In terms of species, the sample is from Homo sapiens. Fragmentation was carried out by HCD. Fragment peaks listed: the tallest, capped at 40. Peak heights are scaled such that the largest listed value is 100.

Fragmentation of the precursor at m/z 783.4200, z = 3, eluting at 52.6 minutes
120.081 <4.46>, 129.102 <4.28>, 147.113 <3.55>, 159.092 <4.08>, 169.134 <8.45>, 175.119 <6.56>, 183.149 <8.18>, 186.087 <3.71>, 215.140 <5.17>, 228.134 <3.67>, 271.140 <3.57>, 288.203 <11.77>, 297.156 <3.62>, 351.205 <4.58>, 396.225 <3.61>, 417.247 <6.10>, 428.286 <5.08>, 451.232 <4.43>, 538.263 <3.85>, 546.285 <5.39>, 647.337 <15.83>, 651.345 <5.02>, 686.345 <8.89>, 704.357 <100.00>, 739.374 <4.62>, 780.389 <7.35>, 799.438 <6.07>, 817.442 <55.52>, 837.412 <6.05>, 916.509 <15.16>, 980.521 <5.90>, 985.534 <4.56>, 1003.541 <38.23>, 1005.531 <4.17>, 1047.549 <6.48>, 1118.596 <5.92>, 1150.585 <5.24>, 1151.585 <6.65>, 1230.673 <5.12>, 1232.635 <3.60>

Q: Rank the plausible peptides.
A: LEHASIEGPIANLSVLGTEELR
Confidence: confident

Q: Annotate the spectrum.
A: [(175.119, "y1"), (186.087, "int AN"), (215.140, "a2"), (228.134, "int NL"), (288.203, "y2"), (396.225, "int PIAN"), (417.247, "y3"), (451.232, "b4"), (538.263, "b5"), (546.285, "y4"), (647.337, "y5"), (651.345, "b6"), (686.345, "y6-H2O"), (704.357, "y6"), (780.389, "b7"), (799.438, "y7-H2O"), (817.442, "y7"), (837.412, "b8"), (916.509, "y8"), (985.534, "y9-H2O"), (1003.541, "y9"), (1047.549, "b10"), (1118.596, "b11"), (1230.673, "y11"), (1232.635, "b12")]

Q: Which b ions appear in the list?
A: b4, b5, b6, b7, b8, b10, b11 and b12.

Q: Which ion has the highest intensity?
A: At m/z 704.357 the ion is y6, which denotes the last 6 residues (GTEELR), charge 1+.